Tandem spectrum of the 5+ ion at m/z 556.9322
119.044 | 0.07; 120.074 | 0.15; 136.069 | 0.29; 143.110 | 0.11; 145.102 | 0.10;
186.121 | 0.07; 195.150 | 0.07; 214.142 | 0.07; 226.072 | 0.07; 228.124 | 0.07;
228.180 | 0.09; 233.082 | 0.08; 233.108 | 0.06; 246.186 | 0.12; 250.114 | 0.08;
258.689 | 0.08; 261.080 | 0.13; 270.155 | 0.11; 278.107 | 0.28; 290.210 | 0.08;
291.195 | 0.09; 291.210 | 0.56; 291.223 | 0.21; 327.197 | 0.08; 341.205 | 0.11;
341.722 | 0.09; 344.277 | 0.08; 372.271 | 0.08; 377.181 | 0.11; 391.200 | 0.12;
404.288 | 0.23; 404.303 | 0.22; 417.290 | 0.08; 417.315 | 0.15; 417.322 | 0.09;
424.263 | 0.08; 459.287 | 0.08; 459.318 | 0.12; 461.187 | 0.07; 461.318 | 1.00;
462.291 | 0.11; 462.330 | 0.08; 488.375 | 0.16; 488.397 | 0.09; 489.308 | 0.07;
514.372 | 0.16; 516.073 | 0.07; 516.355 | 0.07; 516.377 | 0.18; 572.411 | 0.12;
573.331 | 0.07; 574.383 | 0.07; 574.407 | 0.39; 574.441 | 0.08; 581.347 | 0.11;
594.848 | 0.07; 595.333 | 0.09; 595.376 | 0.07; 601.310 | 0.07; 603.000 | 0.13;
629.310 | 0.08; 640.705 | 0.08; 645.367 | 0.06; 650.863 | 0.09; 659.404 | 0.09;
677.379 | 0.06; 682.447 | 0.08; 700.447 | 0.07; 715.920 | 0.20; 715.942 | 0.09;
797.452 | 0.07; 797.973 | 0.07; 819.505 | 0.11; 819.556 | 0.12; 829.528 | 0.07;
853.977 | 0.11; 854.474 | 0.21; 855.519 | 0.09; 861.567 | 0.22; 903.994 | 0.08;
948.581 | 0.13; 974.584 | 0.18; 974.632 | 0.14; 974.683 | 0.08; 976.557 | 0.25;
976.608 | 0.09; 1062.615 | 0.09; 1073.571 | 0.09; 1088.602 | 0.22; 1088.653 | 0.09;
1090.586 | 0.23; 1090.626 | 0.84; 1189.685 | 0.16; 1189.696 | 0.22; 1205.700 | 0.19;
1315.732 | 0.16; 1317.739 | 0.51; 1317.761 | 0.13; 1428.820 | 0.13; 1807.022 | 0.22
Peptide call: [iTRAQ4plex]-K[iTRAQ4plex]VPSFENVQIYNVISSILGLK[iTRAQ4plex] (very strong)
Modifications: an iTRAQ 4-plex tag on the N-terminus, an iTRAQ 4-plex tag on K1 and an iTRAQ 4-plex tag on K21; Theoretical neutral mass: 2779.6213 Da; Precursor error: +1.2 ppm; Explained intensity: 47%; Backbone bonds with an ion: 17 of 20; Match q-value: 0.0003; Residues the ladder does not order: P3-S4, S15-I17
Assigned peaks:
| m/z | ion |
|---|---|
| 461.318 | y(3) |
| 1090.626 | b(7) |
| 291.210 | y(1) |
| 1317.739 | b(9) |
| 574.407 | y(4) |
| 976.557 | b(6) |
| 861.567 | y(7) |
| 1807.022 | b(13) |
| 404.303 | y(2) |
| 854.474 | b(12)++ |
| 715.920 | b(10)++ |
| 516.377 | b(2) |
| 488.375 | a(2) |
| 1189.685 | b(8) |
| 417.315 | b(1) |
| 974.632 | y(8) |
| 948.581 | a(6) |
| 391.200 | int IYN |
| 377.181 | int YNV |
| 341.722 | b(4)-H2O++ |
| 595.333 | b(8)++ |
| 650.863 | b(9)-NH3++ |
| 1062.615 | a(7) |
| 1073.571 | b(7)-NH3 |
| 682.447 | b(4)-H2O |
| 258.689 | b(2)++ |
| 424.263 | b(5)++ |
| 903.994 | b(13)++ |
| 700.447 | b(4) |
| 829.528 | b(5)-H2O |
| 797.452 | b(11)++ |

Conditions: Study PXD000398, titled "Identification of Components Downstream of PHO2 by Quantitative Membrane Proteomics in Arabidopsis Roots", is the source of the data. Sampled organism(s): Arabidopsis thaliana. Experimental condition: material: root; fraction: SCX fraction 48. enzyme=trypsin. The measurements were made on TripleTOF 5600.